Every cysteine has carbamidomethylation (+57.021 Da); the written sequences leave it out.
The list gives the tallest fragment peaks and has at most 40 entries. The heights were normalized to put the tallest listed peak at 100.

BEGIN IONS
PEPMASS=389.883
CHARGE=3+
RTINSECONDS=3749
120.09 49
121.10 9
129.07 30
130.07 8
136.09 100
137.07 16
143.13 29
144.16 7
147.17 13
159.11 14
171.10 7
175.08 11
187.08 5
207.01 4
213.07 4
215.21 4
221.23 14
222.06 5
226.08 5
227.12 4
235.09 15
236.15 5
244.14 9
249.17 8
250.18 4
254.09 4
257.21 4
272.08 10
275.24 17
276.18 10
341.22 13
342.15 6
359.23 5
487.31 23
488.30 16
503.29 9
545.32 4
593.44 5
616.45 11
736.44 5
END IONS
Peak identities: y1 +K at 147.17, y2 +K at 275.24, y4 +PD at 487.31, y4++ at 244.14, b6++ at 341.22, y1-H2O at 129.07, y2-H2O at 257.21, y6-H2O++ at 359.23, a2 at 235.09, immonium F at 120.09, immonium Y at 136.09
Putative peptide: VYGITFPDKK [0.90]
PTMs: none | Molecular formula: C56H86N12O15 | Theoretical neutral mass: 1166.6336 Da | Backbone bonds with an ion: 3 of 9 | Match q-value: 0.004 | Species: Prymnesium parvum | Residues the ladder does not order: V1-F6, P7-D8

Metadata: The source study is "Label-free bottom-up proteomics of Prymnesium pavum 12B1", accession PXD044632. Taxonomy: Prymnesium parvum. Experimental condition: strain: 12B1; material: lyophilized cell pellet; extract: tryptic peptides (urea/SDS lysate). The enzyme used for digestion was trypsin. Recorded with HCD fragmentation (instrument: Orbitrap Fusion). The fragment scans are low resolution (about ±0.5 m/z).